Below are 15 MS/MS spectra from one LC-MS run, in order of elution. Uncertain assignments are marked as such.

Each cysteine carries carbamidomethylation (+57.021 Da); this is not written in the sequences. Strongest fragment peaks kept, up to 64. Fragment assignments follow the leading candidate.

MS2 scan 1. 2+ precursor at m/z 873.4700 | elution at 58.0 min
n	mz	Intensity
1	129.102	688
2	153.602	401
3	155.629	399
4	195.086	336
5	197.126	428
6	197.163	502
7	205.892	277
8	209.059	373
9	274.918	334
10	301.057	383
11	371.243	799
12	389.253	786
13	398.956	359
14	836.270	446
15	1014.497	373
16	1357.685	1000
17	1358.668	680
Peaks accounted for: y9+ at 1014.497; y12+ +PVF at 1357.685; b3+ +KFI at 389.253; y1-H2O+ at 129.102; b3-H2O+ at 371.243
Possible sequences:
- KFIPVFVTENMVGHK [60%]

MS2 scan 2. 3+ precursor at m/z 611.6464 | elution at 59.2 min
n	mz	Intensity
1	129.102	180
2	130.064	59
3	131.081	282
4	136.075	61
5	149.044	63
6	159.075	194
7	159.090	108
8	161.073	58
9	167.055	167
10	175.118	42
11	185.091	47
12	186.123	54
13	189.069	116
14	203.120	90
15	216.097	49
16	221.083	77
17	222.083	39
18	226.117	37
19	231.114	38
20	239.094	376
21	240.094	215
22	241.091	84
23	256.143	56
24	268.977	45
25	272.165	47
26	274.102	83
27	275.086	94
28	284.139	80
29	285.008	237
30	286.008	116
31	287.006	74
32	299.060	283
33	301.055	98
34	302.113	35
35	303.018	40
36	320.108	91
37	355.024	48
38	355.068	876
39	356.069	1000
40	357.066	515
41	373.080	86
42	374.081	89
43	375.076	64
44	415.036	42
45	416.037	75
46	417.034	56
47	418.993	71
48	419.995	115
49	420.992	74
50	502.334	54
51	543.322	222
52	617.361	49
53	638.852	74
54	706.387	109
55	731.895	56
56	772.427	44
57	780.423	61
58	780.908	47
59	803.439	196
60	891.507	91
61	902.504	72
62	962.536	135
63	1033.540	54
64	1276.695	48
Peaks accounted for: y1+ +R at 175.118; y5+ at 543.322; y5++ at 272.165; y6+ +Y at 706.387; y8+ +GK at 891.507; y9+ +A at 962.536; y12+ +TNV at 1276.695; y12++ at 638.852; y13++ +W at 731.895; y14++ +P at 780.423; b2+ +SA at 159.075; b3+ +D at 274.102; a2+ at 131.081; Imm-Y at 136.075; Imm-W at 159.090
Possible sequences:
- SADPWTNVAGKYPIGTR [99%]

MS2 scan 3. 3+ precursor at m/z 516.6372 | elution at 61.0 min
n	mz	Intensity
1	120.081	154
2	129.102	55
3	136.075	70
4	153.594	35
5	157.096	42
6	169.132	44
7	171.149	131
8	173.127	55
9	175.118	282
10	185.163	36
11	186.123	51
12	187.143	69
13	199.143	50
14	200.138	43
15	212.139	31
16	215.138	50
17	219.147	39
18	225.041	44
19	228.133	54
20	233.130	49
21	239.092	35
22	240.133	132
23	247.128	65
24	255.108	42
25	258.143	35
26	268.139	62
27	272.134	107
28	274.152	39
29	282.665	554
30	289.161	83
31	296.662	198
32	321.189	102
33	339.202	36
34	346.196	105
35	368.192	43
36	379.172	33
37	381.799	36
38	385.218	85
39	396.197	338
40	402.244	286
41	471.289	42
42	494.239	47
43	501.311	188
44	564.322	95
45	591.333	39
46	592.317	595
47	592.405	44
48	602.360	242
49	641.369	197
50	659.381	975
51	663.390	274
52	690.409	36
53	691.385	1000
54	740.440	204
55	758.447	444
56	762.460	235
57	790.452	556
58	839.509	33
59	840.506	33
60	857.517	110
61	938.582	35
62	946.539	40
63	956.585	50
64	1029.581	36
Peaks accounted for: y1+ +R at 175.118; y2+ +N at 289.161; y3+ +L at 402.244; y4+ +V at 501.311; y5+ +T at 602.360; y6+ +G at 659.381; y7+ +V at 758.447; y8+ +V at 857.517; y9+ +V at 956.585; b2+ +(pyro)-QR at 268.139; b3+ +Q at 396.197; b4++ +P at 247.128; b5+ +V at 592.317; b5++ at 296.662; b6+ +V at 691.385; b6++ at 346.196; b7+ +V at 790.452; b9+ +VG at 946.539; y2-NH3+ at 272.134; y3-NH3+ at 385.218; y6-H2O+ at 641.369; y6-H2O++ at 321.189; y7-H2O+ at 740.440; y8-H2O+ at 839.509; y9-H2O+ at 938.582; b3-NH3+ at 379.172; b10-H2O+ at 1029.581; a5+ at 564.322; a6+ at 663.390; a7+ at 762.460; int. VG-CO at 129.102; int. VG at 157.096; int. VV-CO at 171.149; int. VV at 199.143; int. LN-CO at 200.138; int. LN at 228.133; int. VGT-H2O at 240.133; int. VGT at 258.143; y8-H2O+ isotope at 840.506
Possible sequences:
- (pyro)-QRQPVVVVGTVLNR [99%]

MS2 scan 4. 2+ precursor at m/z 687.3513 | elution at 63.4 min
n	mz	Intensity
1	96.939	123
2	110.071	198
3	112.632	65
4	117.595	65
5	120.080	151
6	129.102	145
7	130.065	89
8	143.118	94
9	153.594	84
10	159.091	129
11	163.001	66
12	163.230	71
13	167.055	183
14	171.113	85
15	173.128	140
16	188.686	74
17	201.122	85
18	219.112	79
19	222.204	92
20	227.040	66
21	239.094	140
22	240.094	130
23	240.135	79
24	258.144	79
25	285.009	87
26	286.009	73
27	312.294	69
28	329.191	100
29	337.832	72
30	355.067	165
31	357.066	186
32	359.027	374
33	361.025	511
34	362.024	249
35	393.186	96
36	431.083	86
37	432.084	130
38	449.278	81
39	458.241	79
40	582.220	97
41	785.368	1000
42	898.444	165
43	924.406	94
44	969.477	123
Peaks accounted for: y3+ +PGR at 329.191; y8+ at 785.368; y8++ at 393.186; y9+ +L at 898.444; y10+ +A at 969.477; b2+ +GL at 171.113; b3+ +S at 258.144; b3-H2O+ at 240.135; b5-H2O+ at 458.241; a2+ at 143.118; Imm-F at 120.080
Possible sequences:
- GLSFALPAGCAPGR [90%]

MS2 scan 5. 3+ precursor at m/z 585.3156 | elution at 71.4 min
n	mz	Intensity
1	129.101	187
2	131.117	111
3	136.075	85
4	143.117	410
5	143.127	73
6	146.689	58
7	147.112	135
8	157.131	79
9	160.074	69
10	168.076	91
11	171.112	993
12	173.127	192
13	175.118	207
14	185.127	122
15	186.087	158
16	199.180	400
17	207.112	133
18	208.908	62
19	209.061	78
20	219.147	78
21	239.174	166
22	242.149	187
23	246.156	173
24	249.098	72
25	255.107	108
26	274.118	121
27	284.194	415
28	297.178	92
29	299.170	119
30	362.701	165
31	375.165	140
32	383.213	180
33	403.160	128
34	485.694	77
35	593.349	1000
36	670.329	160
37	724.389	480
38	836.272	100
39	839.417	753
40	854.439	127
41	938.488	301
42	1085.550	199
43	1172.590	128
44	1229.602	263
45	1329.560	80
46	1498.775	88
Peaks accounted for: y1+ +R at 175.118; y2+ +A at 246.156; y3+ +H at 383.213; y5+ +PL at 593.349; y5++ at 297.178; y6+ +M at 724.389; y6++ at 362.701; y7+ +D at 839.417; y8+ +V at 938.488; y9+ +F at 1085.550; y10+ +S at 1172.590; y11+ +G at 1229.602; b2+ +VA at 171.112; b3+ +L at 284.194; y12-H2O++ at 670.329; a2+ at 143.117; int. AL-CO at 157.131; int. AL at 185.127; int. QG at 186.087; int. IQ at 242.149; int. IQG at 299.170
Possible sequences:
- VALIQGSFVDMPLHAR [99%]

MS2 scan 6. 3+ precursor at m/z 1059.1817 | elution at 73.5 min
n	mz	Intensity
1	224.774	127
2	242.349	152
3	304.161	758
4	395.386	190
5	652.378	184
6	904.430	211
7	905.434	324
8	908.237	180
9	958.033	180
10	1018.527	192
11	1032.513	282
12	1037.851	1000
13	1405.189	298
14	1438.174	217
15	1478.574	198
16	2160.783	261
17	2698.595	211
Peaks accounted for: y2+ +ER at 304.161; b6+ at 652.378; b16++ at 904.430; prec-CH4SO+++ at 1037.851
Possible sequences:
- RLPGVEQAHSCFGRPDIIM(ox)FISTQDER [60%]

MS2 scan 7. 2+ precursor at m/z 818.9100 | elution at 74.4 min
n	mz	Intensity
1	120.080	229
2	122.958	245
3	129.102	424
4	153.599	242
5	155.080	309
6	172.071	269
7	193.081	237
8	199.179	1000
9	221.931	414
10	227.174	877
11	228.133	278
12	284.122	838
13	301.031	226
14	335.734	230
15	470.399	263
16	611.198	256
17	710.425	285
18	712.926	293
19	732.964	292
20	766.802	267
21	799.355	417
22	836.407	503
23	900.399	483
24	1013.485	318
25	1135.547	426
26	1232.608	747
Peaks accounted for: y6+ at 799.355; y7+ +T at 900.399; y8+ +I at 1013.485; b2+ +LL at 227.174; y7-CH4SO+ at 836.407; y11-CH4SO+ at 1232.608; a2+ at 199.179; int. PGE at 284.122; Imm-F at 120.080
Possible sequences:
- LLNPGEITFCVM(ox)AR [90%]

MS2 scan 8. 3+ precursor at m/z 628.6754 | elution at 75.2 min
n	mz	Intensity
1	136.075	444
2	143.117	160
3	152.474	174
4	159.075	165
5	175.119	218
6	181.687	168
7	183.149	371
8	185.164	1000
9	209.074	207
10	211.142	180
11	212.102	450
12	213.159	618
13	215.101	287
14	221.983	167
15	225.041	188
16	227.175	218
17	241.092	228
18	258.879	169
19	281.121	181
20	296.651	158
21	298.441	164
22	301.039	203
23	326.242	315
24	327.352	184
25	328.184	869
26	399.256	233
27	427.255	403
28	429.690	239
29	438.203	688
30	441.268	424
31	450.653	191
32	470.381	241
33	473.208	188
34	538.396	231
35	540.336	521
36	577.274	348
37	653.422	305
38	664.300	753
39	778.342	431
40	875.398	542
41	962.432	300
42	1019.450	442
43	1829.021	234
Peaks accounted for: y1+ +R at 175.119; y5+ at 577.274; y6+ +S at 664.300; y7+ +N at 778.342; y8+ +P at 875.398; y8++ at 438.203; y9+ +S at 962.432; y10+ +G at 1019.450; b2+ +LV at 213.159; b3+ +D at 328.184; b4+ +V at 427.255; b5+ +I at 540.336; b6+ +L at 653.422; y4-NH3+ at 473.208; y8-NH3++ at 429.690; a2+ at 185.164; int. PN at 212.102; int. VD at 215.101; int. IL at 227.175; int. VIL at 326.242; int. DVIL at 441.268
Possible sequences:
- LVDVILVIGSPNSSNSNR [99%]

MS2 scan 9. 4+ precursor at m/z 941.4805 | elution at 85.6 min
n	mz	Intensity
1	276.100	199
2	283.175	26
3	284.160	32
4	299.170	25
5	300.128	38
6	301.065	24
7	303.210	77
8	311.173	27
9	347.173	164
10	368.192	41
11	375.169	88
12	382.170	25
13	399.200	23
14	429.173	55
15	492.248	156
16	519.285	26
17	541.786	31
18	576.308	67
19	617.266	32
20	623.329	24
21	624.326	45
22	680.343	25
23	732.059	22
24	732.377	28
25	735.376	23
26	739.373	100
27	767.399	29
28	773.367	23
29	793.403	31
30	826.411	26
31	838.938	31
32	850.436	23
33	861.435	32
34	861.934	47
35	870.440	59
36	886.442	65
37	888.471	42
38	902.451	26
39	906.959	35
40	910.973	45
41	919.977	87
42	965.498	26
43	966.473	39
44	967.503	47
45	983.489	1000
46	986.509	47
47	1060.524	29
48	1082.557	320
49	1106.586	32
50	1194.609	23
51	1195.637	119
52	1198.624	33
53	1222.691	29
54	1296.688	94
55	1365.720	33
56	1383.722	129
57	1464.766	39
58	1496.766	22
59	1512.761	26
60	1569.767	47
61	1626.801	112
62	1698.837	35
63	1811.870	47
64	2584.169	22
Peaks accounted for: y2+ +KR at 303.210; y4+ +SE at 519.285; y5+ +G at 576.308; y6+ +Y at 739.373; y7+ +F at 886.442; y8+ +P at 983.489; y8++ at 492.248; y9+ +V at 1082.557; y9++ at 541.786; y10+ +I at 1195.637; y11+ +T at 1296.688; y12+ +S at 1383.722; y13+ +E at 1512.761; y14+ +G at 1569.767; y15+ +G at 1626.801; y17+ +NA at 1811.870; y23++ at 1198.624; b3+ +M(ox)AG at 276.100; b4+ +V at 375.169; b7+ +GGQ at 617.266; b9+ +GV at 773.367; b19++ at 870.440; b20++ +V at 919.977; y8-H2O+ at 965.498; y8-NH3+ at 966.473; y12-H2O+ at 1365.720; b5-CH4SO+ at 368.192; b16-NH3++ at 732.377; b18-NH3++ at 826.411; b19-H2O++ at 861.435; b19-NH3++ at 861.934; b20-H2O++ at 910.973; b21-H2O++ at 967.503; b23-NH3++ at 1060.524; a4+ at 347.173; int. INA at 299.170; int. GGQG at 300.128
Possible sequences:
- M(ox)AGVGGQGVVTGSHILSTAVINAGGESTIVPFYGSEKR [99%]

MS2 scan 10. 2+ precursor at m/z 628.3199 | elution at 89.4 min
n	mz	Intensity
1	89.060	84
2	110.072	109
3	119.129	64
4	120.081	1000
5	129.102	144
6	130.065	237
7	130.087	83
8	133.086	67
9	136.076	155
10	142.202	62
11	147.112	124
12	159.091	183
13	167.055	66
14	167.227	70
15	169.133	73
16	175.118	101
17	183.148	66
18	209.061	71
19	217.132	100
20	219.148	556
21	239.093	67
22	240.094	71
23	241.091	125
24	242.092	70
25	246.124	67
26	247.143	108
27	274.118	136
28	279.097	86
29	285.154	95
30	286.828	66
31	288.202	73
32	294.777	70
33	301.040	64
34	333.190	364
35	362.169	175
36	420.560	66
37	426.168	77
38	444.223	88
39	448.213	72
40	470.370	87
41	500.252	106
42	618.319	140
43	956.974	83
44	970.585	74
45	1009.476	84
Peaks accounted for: y1+ +K at 147.112; y2+ +W at 333.190; y3+ +D at 448.213; y5+ +GL at 618.319; b2+ +VF at 247.143; b3+ +D at 362.169; y1-H2O+ at 129.102; y1-NH3+ at 130.087; a2+ at 219.148; int. DY at 279.097; Imm-F at 120.081; Imm-Y at 136.076; Imm-W at 159.091
Possible sequences:
- VFDYLGLDWK [99%]

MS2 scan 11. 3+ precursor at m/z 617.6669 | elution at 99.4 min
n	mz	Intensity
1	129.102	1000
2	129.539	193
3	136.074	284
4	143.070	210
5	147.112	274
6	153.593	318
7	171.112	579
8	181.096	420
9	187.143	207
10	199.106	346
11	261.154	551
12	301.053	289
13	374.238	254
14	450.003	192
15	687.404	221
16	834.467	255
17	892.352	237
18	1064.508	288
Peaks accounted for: y1+ +K at 147.112; y3+ +GG at 261.154; y4+ +L at 374.238; y7+ +EAL at 687.404; y8+ +F at 834.467; b2+ +PT at 199.106; y1-H2O+ at 129.102; b2-H2O+ at 181.096; a2+ at 171.112
Possible sequences:
- PTISIFKDDFEALLGGK [90%]

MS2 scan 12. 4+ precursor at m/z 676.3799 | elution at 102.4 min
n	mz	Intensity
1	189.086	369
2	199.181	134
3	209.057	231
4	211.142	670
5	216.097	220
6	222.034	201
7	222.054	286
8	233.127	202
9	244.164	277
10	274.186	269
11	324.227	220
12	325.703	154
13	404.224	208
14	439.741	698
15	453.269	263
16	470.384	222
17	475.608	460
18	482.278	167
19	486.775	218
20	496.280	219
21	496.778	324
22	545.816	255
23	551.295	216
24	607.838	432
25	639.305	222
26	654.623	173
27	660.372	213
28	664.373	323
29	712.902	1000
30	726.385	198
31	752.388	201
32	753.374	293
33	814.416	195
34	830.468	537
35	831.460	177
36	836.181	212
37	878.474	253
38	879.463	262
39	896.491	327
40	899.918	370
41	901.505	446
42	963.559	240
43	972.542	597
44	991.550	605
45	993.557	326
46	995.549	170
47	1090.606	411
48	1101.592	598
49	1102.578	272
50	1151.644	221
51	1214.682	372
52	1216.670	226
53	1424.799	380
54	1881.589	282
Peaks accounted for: y2+ +VR at 274.186; y5+ +KEE at 660.372; y7+ +GL at 830.468; y8+ +A at 901.505; y9+ +A at 972.542; y9++ at 486.775; y10+ +E at 1101.592; y10++ at 551.295; y11+ +L at 1214.682; y11++ at 607.838; y12++ +L at 664.373; y13+ +P at 1424.799; y13++ at 712.902; y13+++ at 475.608; b2+ +TS at 189.086; y21-H2O++ at 1151.644; int. PL at 211.142; int. PLL at 324.227; int. PLLE at 453.269
Possible sequences:
- TSPPDRVIEALVPLLEAAGLKEEVR [90%]

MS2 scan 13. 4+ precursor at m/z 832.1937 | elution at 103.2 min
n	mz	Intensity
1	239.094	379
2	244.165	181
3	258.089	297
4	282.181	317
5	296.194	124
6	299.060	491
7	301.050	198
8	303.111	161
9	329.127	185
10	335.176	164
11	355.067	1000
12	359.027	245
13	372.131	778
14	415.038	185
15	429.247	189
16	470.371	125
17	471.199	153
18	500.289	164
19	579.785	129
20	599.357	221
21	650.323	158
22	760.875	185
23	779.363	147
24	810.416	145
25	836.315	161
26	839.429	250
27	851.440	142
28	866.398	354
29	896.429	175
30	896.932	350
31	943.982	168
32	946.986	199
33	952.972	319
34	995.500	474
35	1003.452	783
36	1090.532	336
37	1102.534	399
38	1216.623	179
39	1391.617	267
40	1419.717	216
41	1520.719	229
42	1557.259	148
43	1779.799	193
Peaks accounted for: y6+ at 650.323; y7+ +E at 779.363; y8+ +S at 866.398; y9+ +H at 1003.452; y10+ +V at 1102.534; y13+ +GFL at 1419.717; y14++ +T at 760.875; y15++ +V at 810.416; y17++ +DG at 896.429; y18++ +I at 952.972; y18-H2O++ at 943.982; int. PVV at 296.194; y17++ isotope at 896.932
Possible sequences:
- GKPVVGSVAGGLSAQIIDGVTGFLVHSEEGAAFR [90%]

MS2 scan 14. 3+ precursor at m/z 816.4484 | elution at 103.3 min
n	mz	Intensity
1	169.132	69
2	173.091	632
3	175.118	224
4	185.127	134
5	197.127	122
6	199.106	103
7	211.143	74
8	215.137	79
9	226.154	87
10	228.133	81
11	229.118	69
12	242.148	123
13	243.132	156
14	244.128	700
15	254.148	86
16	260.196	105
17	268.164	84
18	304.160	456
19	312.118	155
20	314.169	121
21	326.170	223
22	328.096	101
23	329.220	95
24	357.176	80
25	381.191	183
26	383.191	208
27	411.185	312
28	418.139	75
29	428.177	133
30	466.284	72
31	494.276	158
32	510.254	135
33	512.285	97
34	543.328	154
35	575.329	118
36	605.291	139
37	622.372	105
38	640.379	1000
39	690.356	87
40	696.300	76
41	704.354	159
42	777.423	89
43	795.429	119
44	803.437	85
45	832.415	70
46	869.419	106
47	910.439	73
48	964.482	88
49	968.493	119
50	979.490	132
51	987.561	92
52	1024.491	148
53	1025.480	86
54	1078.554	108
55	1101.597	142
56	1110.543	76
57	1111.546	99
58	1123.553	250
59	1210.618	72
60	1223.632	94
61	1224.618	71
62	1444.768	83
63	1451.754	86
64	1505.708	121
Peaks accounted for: y2+ +IK at 260.196; y4+ +PW at 543.328; y5+ +P at 640.379; b2+ +TA at 173.091; b3+ +A at 244.128; int. VAA at 242.148; int. AVP at 268.164; int. AIE at 314.169; int. PPW at 381.191; int. PPWI at 494.276
Possible sequences:
- TAAIELADVDLAHFVAAVPPWIK [60%]

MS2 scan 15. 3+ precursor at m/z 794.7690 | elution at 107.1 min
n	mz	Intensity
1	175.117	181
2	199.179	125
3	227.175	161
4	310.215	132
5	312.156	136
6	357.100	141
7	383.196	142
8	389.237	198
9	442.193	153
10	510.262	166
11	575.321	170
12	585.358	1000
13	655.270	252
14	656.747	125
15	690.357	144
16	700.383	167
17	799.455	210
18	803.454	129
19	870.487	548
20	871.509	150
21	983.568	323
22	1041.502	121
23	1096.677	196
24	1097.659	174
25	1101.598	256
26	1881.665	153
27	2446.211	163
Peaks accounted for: y3+ +LEK at 389.237; y5+ +PV at 585.358; y6+ +D at 700.383; y7+ +V at 799.455; y8+ +A at 870.487; y9+ +I at 983.568; b6-H2O+ at 510.262; b11-H2O+ at 1041.502; int. IL-CO at 199.179; int. IL at 227.175; int. VDP at 312.156
Possible sequences:
- AAGQTVMETIGNILIAVDPVLEK [90%]

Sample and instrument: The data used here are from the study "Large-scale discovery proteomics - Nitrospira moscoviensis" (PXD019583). Sampled organism(s): Nitrospira moscoviensis. Conditions of this sample: run type: fraction series; strain: M-1; genome: NZ_CP011801.1; material: cells; medium: NOB mineral salts medium with nitrite; setting: membrane bioreactor, steady state; extract: soluble protein fraction, high pH reversed-phase fractionated; fraction: high pH fraction 7. Digestion enzyme: trypsin. Instrument used: Q Exactive.